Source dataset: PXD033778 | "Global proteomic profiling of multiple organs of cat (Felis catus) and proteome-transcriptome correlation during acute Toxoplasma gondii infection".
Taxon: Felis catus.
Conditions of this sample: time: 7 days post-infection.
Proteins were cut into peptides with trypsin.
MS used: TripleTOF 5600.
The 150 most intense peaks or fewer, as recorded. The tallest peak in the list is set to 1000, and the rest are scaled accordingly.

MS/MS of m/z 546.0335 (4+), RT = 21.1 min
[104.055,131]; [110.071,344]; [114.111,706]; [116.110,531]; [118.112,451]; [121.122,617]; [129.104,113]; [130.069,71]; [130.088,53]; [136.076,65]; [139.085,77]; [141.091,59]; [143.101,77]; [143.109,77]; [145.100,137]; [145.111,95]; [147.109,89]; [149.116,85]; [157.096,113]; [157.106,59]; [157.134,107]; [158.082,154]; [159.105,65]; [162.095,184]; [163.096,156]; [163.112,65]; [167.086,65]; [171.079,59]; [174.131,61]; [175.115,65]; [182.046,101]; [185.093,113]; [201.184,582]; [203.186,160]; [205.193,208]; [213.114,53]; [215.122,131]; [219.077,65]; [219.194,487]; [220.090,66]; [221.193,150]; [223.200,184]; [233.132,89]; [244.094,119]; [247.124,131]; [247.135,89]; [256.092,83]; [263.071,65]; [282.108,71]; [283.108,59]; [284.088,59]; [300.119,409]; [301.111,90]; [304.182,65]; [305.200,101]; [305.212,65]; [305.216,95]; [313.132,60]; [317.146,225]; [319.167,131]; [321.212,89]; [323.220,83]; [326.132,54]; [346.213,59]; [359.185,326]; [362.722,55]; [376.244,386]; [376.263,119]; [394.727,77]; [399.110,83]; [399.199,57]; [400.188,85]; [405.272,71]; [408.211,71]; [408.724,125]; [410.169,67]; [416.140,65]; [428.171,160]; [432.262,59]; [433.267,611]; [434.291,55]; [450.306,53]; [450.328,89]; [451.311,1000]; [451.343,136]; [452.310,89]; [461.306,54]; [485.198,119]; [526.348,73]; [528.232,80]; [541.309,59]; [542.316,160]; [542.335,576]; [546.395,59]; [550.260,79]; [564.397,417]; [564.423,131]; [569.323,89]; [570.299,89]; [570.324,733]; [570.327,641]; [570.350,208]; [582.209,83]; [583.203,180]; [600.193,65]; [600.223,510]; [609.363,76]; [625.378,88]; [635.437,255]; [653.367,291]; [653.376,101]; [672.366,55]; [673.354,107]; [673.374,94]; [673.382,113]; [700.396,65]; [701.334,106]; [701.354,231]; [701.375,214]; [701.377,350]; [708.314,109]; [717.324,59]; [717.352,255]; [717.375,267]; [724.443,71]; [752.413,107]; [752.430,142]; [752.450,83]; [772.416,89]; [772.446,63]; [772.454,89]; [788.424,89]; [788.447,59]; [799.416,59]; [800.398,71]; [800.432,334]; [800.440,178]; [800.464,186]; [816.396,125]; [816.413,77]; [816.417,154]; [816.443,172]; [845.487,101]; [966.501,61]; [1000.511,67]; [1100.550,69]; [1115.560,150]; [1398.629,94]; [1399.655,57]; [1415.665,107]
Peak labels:
| m/z | ion |
|---|---|
| 451.311 | y(1) +K[iTRAQ8plex] |
| 564.397 | y(2) +L |
| 635.437 | y(3) +A |
| 376.244 | b(1) +[iTRAQ8plex]-A |
| 433.267 | b(2) +G |
| 570.327 | b(3) +H |
| 717.375 | b(4) +M[Oxidation] |
| 359.185 | b(4)^2 |
| 816.443 | b(5) +V |
| 408.724 | b(5)^2 |
| 1000.511 | b(7) +PS |
| 1115.560 | b(8) +D |
| 1415.665 | b(11) +QGD |
| 708.314 | b(11)^2 |
| 434.291 | y(1)-17 |
| 653.367 | b(4)-64 |
| 752.430 | b(5)-64 |
| 1398.629 | b(11)-17 |
| 405.272 | a(2) |
| 542.335 | a(3) |
| 282.108 | internal PSD-18 |
| 300.119 | internal PSD |
| 301.111 | internal DQG |
| 416.140 | internal DQGD |
| 485.198 | internal PSDQG |
| 600.223 | internal PSDQGD |
| 104.055 | immonium M |
| 110.071 | immonium H |
| 305.212 | intact tag |
| 114.111 | tag reporter |
| 116.110 | tag reporter |
| 118.112 | tag reporter |
| 121.122 | tag reporter |
| 452.310 | y(1) iso1 |
Putative peptide: [iTRAQ8plex]-AGHM[Oxidation]VPSDQGDMALK[iTRAQ8plex]
Certainty: fairly high
Molecular formula: C78[13C]14H153N25[15N]2O29S2
Mass error: -6.0 ppm
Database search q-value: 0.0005
Precursor neutral mass: 2180.105 Da
Residues whose order the peaks leave open: P6-S7, Q9-D11